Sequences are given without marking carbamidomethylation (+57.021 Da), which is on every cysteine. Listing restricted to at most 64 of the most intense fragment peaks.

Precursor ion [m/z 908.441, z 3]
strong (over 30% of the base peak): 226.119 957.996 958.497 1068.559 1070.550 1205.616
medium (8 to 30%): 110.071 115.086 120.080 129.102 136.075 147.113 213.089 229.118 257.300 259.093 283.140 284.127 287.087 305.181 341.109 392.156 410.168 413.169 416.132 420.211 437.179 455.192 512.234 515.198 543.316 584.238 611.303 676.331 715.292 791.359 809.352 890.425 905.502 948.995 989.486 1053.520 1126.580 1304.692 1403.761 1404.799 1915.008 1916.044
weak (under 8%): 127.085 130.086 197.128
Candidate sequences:
1. EGDGPQPQPGEEVVVHYTGTLLDGTK (0.90)
PTMs: none
Formula: C118H183N31O43
Theoretical neutral mass: 2722.3086 Da
Backbone bonds with an ion: 10 of 25
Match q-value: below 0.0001
Protein: peptidylprolyl isomerase (TGME49_283850, S8F548)
Protein positions: 53-78
Organism: Toxoplasma gondii
Peaks accounted for:
110.07 H immonium
129.10 y1-H2O+
130.09 y1-NH3+
136.08 Y immonium
147.11 y1+
226.12 int(PQ)
229.12 int(EV)
259.09 int(EE)
283.14 int(GPQ)
284.13 int(PGE)
305.18 y3+
341.11 b4-H2O+
413.17 int(PGEE)
420.21 y4+
512.23 int(PGEEV)
584.24 b6+
611.30 int(PGEEVV)
809.35 b8+
905.50 y9+
949.00 y18-H2O++
958.00 y18++
958.50 y18++ M+1
1068.56 y10+
1070.55 y20++
1205.62 y11+
1304.69 y12+
1403.76 y13+
1915.01 y18+

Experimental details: Source organism: Toxoplasma gondii ME49. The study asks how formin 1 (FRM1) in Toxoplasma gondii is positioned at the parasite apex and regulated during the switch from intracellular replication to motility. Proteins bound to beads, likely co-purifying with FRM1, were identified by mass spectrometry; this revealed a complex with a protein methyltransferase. Sample details: strain: ME49; extract: in-gel tryptic digest. The protease here was trypsin. MS used: Orbitrap Eclipse.